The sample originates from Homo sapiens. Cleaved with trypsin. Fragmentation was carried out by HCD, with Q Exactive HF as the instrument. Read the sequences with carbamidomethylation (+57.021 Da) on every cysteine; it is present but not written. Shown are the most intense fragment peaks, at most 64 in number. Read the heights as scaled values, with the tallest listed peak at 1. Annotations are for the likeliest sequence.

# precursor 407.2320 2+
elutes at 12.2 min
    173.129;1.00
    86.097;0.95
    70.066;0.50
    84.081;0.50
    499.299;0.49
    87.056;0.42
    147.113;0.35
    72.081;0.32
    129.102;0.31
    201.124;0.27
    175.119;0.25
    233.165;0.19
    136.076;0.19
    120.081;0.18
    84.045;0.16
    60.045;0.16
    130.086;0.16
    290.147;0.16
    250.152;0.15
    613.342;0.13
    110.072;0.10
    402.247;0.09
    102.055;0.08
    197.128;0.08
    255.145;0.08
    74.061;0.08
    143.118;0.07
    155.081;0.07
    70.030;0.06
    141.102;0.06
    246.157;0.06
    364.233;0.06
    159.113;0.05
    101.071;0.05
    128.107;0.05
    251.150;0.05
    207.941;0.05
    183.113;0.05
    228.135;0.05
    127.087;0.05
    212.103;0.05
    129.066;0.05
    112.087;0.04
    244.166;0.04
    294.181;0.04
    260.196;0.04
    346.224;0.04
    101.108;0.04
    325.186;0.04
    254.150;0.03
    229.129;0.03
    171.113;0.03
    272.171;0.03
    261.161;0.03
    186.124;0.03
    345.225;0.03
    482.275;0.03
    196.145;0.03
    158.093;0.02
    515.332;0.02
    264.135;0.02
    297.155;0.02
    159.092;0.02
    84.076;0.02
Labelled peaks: 175.12 -> y1 +R, 246.16 -> y2 +A, 345.23 -> y3 +V, 402.25 -> y4 +G, 499.30 -> y5 +P, 250.15 -> y5++, 613.34 -> y6 +N, 201.12 -> b2 +SL, 158.09 -> y1-NH3, 229.13 -> y2-NH3, 482.28 -> y5-NH3, 183.11 -> b2-H2O, 297.16 -> b3-H2O, 60.05 -> a1, 173.13 -> a2, 127.09 -> PG-CO internal, 143.12 -> VA-CO internal, 155.08 -> PG internal, 171.11 -> VA internal, 212.10 -> NP internal, 228.14 -> LN internal, 254.15 -> PGV internal, 325.19 -> LNP internal, 70.07 -> imm P, 72.08 -> imm V, 86.10 -> imm L/I, 87.06 -> imm N, 112.09 -> imm R-NH3
Rank 1: SLNPGVAR
Confidence in the match: 0.99
PTMs: none
Theoretical neutral mass: 812.4505 Da
Precursor mass error: -1.2 ppm
Intensity explained: 61%
Cleavages seen: 6 of 7
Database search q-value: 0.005
Protein's organism: Homo sapiens
Observed mass: 812.449 Da
Termini: one end was not made by the enzyme
Residues the ladder does not order: S1-L2